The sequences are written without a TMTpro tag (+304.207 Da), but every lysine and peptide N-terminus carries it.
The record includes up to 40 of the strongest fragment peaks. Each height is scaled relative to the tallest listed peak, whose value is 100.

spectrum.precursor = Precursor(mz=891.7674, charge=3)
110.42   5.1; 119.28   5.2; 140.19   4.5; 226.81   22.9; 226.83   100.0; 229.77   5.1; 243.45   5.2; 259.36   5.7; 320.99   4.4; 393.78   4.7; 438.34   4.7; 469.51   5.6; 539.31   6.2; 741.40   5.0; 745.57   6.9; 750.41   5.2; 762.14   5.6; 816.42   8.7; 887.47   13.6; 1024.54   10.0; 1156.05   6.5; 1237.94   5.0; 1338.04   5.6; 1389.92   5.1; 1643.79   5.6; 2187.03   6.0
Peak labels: 750.41 -> y6 | 887.47 -> y7 +H | 1024.54 -> y8 +H | 1643.79 -> y13 | 539.31 -> b2 +AY | 816.42 -> b4 +YN
Rank 1: AYYNVDDEDFIHHEVSLFR 90%
Mods: only the fixed ones; Precursor mass error: -1.0 ppm; Intensity explained: 18%; Cleavages seen: 6 of 18; Measured neutral mass: 2672.280 Da; Residues whose order the peaks leave open: A1-Y2, Y3-N4, V5-D6, D7-I11, E14-R19

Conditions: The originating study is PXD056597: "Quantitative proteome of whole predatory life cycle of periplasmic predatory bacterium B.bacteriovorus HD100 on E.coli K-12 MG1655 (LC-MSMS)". Species of origin: Bdellovibrio bacteriovorus HD100. Digestion was done with trypsin. Run on Orbitrap Fusion Lumos.